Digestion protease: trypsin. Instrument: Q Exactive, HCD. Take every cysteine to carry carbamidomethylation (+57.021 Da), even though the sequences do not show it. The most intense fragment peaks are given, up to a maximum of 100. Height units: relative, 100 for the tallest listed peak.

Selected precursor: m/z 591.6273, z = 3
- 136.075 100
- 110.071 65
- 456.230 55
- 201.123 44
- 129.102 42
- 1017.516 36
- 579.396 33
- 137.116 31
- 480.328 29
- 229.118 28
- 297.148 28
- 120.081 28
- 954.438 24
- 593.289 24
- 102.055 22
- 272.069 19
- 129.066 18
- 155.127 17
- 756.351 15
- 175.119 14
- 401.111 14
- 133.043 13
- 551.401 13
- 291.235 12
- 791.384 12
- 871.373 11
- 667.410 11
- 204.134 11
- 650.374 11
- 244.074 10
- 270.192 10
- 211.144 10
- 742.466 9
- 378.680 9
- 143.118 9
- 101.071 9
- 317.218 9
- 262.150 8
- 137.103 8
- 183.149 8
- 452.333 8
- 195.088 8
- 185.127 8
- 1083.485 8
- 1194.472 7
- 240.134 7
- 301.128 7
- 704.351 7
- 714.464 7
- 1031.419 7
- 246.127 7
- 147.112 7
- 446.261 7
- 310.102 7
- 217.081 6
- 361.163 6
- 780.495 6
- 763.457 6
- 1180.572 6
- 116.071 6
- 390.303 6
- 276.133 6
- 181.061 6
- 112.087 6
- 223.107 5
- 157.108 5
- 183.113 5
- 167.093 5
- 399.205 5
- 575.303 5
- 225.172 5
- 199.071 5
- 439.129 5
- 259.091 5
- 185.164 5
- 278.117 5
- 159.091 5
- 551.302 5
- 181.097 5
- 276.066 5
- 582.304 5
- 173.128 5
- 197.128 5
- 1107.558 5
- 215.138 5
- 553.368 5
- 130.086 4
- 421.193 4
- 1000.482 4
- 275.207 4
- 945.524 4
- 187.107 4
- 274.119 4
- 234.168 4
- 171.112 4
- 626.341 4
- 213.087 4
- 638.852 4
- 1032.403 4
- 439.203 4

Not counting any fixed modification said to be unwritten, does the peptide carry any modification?
None to report.

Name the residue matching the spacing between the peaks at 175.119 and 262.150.
Peak-to-peak difference 87.031; matches serine (S), residue mass 87.032.

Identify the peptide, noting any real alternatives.
RLPLVYCDYHGHSR (prob. 0.99)

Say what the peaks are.
110.071: imm. H
112.087: imm. R-NH3
133.043: imm. C(cam)
136.075: imm. Y
157.108: y1-H2O
175.119: y1
262.150: y2
270.192: b2
297.148: y5++
378.680: y6++
399.205: y3
439.129: internal-YCD
439.203: y4-NH3
452.333: a4
456.230: y4
480.328: b4
551.401: a5
579.396: b5
593.289: y5
756.351: y6
871.373: y7
1000.482: b8-NH3
1017.516: b8
1180.572: b9
1194.472: y9

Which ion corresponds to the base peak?
For m/z 136.075, the assignment is imm. Y: the immonium ion of tyrosine.

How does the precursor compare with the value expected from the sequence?
The calculated m/z comes out at 591.6265, for an error of +1.4 ppm.

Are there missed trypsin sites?
The sequence shows 1: after R1.

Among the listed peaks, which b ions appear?
b2, b4, b5, b8 and b9.